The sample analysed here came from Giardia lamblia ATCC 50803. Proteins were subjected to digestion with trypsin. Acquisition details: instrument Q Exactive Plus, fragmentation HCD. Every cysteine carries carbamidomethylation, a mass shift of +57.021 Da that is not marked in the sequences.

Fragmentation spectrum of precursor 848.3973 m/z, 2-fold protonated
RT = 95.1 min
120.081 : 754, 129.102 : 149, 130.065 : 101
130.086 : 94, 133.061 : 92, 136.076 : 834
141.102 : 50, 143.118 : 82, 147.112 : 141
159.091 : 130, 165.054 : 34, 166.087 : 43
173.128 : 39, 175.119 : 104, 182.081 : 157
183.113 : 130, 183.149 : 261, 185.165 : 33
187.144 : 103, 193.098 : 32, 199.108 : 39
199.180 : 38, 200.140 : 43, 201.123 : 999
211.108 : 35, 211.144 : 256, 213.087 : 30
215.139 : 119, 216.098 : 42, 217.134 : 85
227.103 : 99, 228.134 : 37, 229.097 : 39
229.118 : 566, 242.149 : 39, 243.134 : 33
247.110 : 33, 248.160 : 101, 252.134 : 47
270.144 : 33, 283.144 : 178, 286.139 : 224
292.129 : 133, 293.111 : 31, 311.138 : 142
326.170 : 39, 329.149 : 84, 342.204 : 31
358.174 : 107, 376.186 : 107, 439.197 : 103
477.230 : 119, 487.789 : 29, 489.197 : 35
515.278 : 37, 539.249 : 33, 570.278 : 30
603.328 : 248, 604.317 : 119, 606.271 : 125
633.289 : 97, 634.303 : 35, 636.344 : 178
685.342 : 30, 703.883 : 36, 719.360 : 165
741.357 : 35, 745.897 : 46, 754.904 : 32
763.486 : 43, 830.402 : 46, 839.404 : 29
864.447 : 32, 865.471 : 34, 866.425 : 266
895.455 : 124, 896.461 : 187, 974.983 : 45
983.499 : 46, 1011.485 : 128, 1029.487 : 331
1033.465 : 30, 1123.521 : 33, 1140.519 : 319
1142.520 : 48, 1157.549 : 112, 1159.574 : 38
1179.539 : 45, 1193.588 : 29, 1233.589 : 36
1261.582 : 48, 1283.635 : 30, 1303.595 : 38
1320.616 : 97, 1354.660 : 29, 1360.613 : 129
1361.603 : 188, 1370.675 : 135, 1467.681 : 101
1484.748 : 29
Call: EVFYQYFLENDTK (prob. 0.80) / EVFYQYFIENDTK (prob. 0.15)
The I/L forms fit the peaks equally well.
Annotation under the best match:
mz,ion
120.081,immonium F
129.102,y1-H2O
130.086,y1-NH3
136.076,immonium Y
147.112,y1
201.123,a2
211.108,b2-H2O
215.139,internal LE-CO
229.118,b2
243.134,internal LE
248.160,y2
283.144,internal FY-CO
292.129,internal YQ
311.138,internal FY
358.174,b3-H2O
376.186,b3
439.197,internal FYQ
477.230,y4
539.249,b4
570.278,y9-H2O²⁺
606.271,y5
719.360,y6
866.425,y7
1011.485,y8-H2O
1029.487,y8
1140.519,y9-NH3
1157.549,y9
1303.595,y10-NH3
1320.616,y10
1467.681,y11